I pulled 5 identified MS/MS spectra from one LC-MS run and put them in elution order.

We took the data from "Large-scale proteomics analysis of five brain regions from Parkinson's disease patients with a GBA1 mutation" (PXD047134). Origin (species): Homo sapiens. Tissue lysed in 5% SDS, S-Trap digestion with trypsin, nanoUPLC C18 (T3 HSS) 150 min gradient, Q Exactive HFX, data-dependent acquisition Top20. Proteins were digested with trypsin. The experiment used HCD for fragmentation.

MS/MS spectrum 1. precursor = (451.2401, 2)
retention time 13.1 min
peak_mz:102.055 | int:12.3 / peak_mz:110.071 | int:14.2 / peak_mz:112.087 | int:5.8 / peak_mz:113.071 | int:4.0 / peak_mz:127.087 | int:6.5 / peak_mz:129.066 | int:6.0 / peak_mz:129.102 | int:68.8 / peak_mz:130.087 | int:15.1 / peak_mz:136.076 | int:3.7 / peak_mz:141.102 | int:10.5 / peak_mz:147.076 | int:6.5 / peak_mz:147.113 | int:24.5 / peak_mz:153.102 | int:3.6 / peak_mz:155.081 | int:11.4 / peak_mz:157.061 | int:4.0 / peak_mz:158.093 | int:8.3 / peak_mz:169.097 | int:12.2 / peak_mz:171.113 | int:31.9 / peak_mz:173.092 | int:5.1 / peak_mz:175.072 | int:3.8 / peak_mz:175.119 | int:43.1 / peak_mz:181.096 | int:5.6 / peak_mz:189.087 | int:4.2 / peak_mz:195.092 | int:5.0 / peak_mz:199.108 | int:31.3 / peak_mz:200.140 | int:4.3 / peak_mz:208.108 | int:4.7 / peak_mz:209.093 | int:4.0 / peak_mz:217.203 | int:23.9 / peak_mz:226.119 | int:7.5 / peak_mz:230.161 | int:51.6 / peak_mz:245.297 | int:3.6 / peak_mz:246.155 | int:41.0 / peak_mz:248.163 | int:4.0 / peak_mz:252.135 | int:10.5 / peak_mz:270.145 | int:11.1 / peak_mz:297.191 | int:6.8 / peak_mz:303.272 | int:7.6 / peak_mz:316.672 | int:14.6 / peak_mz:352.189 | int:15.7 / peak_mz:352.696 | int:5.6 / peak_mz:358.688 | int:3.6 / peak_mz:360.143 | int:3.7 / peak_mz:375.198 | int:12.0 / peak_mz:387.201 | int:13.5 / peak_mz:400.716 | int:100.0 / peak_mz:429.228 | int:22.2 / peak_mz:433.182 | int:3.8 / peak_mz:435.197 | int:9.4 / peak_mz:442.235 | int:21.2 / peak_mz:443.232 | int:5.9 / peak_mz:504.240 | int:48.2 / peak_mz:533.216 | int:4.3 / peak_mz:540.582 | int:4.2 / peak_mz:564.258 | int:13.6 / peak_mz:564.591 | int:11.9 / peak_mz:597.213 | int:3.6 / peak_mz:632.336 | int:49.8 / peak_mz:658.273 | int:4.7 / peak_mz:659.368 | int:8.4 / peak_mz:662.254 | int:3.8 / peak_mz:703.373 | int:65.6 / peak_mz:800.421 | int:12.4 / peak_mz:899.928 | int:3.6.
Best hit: TPAKEEAR
Confidence: very strong
Molecular formula: C37H64N12O14; Observed mass: 900.466 Da
Peak assignments: y(1) at 175.119; y(2) at 246.155; y(3) at 375.198; y(4) at 504.240; y(5) at 632.336; y(5)^2 at 316.672; y(6) at 703.373; y(6)^2 at 352.189; y(7) at 800.421; y(7)^2 at 400.716; b(2) at 199.108; b(3) at 270.145; y(1)-NH3 at 158.093; b(2)-H2O at 181.096; b(3)-H2O at 252.135; a(2) at 171.113; precursor-H2O^2 at 442.235; internal PA-CO at 141.102; internal PA at 169.097; internal AK at 200.140; internal PAK at 297.191; immonium E at 102.055; immonium R-NH3 at 112.087

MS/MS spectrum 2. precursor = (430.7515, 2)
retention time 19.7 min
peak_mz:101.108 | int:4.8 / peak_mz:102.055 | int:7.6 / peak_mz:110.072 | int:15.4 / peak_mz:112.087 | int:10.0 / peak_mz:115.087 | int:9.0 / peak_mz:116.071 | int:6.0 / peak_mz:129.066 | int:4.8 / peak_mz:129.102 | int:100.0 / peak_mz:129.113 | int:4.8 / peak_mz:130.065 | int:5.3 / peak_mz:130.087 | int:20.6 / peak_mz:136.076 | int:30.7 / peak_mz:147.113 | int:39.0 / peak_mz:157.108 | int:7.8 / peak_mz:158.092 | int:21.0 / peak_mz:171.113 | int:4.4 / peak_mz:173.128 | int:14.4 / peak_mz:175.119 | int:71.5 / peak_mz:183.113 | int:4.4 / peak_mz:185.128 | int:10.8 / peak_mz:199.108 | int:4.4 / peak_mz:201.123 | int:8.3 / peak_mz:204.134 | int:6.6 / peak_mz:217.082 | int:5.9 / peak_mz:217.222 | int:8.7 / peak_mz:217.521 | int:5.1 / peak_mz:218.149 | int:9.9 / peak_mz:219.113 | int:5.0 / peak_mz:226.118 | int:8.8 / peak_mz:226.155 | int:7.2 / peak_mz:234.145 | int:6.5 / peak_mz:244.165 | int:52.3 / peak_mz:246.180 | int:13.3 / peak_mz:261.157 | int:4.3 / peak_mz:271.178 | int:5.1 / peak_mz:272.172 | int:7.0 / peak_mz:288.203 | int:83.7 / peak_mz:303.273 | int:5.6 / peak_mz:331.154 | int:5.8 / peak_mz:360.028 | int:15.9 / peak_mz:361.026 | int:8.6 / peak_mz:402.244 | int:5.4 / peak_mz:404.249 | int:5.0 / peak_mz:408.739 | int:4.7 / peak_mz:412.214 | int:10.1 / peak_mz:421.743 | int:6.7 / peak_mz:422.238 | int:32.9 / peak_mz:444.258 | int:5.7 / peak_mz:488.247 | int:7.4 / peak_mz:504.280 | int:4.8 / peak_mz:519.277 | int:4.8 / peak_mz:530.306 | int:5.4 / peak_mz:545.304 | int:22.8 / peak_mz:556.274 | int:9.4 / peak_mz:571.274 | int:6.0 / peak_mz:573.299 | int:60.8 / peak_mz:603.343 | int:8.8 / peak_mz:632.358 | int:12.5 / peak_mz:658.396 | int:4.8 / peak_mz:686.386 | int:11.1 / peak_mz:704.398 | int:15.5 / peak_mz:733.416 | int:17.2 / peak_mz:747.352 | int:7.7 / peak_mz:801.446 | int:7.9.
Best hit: RTVSEIR
Confidence: very strong
Molecular formula: C35H65N13O12; Observed mass: 859.488 Da
Peak assignments: y(1) at 175.119; y(2) at 288.203; y(4) at 504.280; y(5) at 603.343; y(6) at 704.398; b(4) at 444.258; b(5) at 573.299; b(6) at 686.386; y(1)-H2O at 157.108; y(1)-NH3 at 158.092; y(2)-NH3 at 271.178; b(5)-NH3 at 556.274; a(1) at 129.113; a(5) at 545.304; precursor-H2O^2 at 421.743; precursor-NH3^2 at 422.238; immonium E at 102.055; immonium R-NH3 at 112.087

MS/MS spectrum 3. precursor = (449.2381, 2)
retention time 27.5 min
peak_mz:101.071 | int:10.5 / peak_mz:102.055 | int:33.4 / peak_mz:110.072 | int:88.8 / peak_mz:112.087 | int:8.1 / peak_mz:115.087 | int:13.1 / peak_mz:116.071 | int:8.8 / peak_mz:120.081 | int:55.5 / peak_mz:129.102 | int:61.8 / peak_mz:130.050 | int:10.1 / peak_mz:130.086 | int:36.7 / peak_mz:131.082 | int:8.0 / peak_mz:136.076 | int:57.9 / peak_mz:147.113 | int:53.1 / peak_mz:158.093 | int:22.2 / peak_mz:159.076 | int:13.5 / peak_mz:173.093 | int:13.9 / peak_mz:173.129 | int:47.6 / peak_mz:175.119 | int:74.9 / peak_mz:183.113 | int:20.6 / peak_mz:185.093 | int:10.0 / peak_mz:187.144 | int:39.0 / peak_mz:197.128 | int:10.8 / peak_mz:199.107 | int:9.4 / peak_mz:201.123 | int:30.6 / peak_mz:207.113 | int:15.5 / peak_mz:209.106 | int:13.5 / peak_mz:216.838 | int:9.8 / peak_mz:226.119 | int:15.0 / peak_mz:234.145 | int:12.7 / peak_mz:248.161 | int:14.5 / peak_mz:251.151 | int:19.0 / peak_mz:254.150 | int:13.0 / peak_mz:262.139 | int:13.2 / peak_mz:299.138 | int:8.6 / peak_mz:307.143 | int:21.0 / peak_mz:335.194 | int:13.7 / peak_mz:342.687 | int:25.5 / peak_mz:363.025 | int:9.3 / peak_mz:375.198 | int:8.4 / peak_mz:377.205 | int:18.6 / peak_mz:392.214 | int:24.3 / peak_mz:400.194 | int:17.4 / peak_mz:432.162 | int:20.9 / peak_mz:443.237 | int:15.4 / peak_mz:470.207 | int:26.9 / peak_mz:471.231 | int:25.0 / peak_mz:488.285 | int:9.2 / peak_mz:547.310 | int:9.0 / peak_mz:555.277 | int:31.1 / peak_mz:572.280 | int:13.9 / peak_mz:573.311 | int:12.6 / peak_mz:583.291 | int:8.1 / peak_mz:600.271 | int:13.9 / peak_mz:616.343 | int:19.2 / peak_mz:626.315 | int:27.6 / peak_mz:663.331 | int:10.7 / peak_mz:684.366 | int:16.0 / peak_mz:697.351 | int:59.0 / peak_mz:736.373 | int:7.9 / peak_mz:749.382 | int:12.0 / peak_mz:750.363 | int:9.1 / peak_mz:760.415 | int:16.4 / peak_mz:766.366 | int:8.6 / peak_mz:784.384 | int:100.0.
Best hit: ISAAYGSTK
Confidence: very strong
Molecular formula: C39H64N10O14; Observed mass: 896.462 Da
Peak assignments: y(1) at 147.113; y(2) at 248.161; y(3) at 335.194; y(4) at 392.214; y(5) at 555.277; y(6) at 626.315; y(7) at 697.351; y(8) at 784.384; b(2) at 201.123; y(1)-H2O at 129.102; y(1)-NH3 at 130.086; y(8)-H2O at 766.366; b(2)-H2O at 183.113; b(3)-H2O at 254.150; a(2) at 173.129; immonium Y at 136.076
Likely co-fragmented peptide: RGEGAEPQYVDK (3+), giving y(2) at 262.139; b(4) at 400.194; b(5) at 471.231; b(6) at 600.271; y(6) at 749.382

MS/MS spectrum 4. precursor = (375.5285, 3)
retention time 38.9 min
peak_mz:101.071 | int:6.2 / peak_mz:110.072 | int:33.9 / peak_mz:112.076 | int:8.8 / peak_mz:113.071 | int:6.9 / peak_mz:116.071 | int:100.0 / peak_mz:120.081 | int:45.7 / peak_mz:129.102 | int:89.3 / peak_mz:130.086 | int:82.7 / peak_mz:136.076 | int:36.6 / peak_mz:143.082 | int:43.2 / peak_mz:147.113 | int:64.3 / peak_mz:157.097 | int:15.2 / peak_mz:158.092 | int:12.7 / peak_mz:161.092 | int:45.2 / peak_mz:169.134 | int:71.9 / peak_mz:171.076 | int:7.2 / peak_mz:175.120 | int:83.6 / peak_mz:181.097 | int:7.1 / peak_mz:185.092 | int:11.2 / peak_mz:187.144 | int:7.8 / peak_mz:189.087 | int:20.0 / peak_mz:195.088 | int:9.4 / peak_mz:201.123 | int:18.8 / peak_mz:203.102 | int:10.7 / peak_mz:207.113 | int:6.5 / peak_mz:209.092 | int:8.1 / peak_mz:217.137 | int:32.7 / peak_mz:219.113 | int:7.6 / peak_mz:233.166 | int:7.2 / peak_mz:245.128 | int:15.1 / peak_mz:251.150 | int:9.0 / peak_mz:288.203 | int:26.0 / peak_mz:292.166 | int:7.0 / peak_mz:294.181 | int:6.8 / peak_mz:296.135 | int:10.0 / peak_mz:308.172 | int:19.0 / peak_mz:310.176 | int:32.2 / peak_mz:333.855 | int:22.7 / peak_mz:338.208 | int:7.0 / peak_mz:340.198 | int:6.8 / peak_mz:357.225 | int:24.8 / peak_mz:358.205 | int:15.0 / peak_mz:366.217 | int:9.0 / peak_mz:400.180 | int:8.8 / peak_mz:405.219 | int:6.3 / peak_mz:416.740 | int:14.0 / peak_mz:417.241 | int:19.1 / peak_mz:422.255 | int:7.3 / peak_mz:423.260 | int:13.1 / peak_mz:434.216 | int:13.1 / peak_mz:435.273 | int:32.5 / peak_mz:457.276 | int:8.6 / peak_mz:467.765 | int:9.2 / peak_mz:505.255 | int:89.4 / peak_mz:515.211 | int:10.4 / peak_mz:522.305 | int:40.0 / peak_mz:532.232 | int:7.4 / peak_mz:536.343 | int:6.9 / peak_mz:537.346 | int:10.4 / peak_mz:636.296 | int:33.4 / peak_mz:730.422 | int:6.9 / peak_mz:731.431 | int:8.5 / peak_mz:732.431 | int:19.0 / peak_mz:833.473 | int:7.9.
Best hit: KSDSNASFLR
Confidence: very strong
Molecular formula: C47H77N15O17; Observed mass: 1123.564 Da
Peak assignments: y(1) at 175.120; y(2) at 288.203; y(3) at 435.273; y(4) at 522.305; b(5) at 532.232; y(1)-NH3 at 158.092; b(4)-H2O at 400.180; b(5)-NH3 at 515.211; immonium F at 120.081

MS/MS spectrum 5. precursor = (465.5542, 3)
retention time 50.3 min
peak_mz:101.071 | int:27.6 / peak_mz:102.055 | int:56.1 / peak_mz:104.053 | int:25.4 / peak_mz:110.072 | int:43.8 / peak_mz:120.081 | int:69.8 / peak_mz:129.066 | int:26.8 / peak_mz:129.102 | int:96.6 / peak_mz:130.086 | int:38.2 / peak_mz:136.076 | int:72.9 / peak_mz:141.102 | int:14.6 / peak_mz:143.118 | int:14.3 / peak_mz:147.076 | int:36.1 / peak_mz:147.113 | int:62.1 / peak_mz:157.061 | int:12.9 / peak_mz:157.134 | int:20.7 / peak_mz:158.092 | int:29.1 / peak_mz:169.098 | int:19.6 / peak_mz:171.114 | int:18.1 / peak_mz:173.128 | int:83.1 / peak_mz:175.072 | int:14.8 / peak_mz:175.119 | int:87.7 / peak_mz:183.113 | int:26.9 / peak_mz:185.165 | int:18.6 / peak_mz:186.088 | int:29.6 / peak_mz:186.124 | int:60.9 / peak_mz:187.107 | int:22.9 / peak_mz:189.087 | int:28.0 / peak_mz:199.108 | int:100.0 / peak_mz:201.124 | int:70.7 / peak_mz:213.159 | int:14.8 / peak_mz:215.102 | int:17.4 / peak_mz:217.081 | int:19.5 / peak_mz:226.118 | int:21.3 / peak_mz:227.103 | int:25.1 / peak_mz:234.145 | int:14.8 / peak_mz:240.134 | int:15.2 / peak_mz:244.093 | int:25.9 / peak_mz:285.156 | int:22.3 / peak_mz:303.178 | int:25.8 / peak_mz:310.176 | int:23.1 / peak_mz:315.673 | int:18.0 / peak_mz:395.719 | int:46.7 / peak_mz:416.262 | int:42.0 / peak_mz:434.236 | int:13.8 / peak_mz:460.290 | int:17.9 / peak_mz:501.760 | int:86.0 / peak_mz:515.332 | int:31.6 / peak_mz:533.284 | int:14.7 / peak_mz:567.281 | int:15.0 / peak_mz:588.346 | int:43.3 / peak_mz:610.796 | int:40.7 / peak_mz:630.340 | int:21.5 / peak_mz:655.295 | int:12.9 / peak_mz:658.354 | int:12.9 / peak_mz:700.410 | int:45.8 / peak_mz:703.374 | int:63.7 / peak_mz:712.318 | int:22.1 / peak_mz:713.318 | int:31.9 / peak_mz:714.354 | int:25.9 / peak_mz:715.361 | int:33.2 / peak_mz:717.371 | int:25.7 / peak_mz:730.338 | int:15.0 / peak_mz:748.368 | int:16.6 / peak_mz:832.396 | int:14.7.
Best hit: SSSMPDSGRPAFR
Confidence: strong
Molecular formula: C57H91N19O20S; Observed mass: 1393.641 Da
Peak assignments: y(1) at 175.119; y(7)^2 at 395.719; y(9)^2 at 501.760; y(10)^2 at 567.281; y(11)^2 at 610.796; b(2) at 175.072; y(1)-NH3 at 158.092; b(2)-H2O at 157.061; b(3)-H2O at 244.093; a(2) at 147.076; immonium M at 104.053; immonium F at 120.081